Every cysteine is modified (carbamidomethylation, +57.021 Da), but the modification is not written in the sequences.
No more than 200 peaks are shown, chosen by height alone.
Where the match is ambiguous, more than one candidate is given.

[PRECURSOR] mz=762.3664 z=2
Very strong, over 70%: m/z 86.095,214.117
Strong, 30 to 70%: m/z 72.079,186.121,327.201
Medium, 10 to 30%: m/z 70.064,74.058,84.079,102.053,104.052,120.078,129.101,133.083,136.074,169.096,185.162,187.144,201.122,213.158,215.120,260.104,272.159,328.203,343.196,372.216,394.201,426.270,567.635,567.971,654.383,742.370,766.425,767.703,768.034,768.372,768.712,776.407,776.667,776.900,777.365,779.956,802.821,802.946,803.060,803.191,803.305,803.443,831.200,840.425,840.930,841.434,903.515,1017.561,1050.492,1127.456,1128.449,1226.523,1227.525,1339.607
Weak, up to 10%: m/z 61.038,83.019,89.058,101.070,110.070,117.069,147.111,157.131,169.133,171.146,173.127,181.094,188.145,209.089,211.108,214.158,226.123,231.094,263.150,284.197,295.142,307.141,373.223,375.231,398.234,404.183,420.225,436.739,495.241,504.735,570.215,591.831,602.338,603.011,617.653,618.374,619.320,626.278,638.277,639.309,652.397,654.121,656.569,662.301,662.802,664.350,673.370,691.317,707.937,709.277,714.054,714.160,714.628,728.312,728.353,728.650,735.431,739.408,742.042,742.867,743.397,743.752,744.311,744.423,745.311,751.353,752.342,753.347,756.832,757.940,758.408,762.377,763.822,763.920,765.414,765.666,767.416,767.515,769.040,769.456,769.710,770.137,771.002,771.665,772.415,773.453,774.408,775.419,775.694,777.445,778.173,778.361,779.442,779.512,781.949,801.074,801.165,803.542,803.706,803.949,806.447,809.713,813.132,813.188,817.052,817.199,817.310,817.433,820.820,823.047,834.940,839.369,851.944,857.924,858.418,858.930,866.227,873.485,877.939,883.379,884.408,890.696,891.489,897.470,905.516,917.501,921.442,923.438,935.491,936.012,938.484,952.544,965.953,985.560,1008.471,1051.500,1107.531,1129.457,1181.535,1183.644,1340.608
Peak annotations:
- y1+, 147.111
- y2+, 307.141
- y3+, 420.225
- y6+, 751.353
- y8+, 921.442
- y9+, 1050.492
- y10+, 1181.535
- y12++, 662.301
- b2+, 201.122
- b3+, 272.159
- b4+, 343.196
- y1-H2O+, 129.101
- a2+, 173.127
- Imm-K-NH3, 84.079
- Imm-L/I, 86.095
- Imm-M, 104.052
- y12++ 13C, 662.802
- y9+ 13C, 1051.500
Candidate sequences:
1) SIAAMEGIMEALCK (90%)
Monoisotopic mass: 1522.7194 Da; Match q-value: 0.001; From protein: Dynein axonemal heavy chain 17 (DNAH17, A0A9L0S2Z6); Residues: 1236-1249; Protein's organism: Equus caballus; Residues the ladder does not order: S1-I2, G7-I8, M9-A11

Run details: Material from Equus caballus was analysed. Conditions of this sample: material: spermatozoa; method: UHPLC-Q-TOF MS/MS, positive mode. Enzymatic digestion was performed using trypsin. Fragmentation used: CID.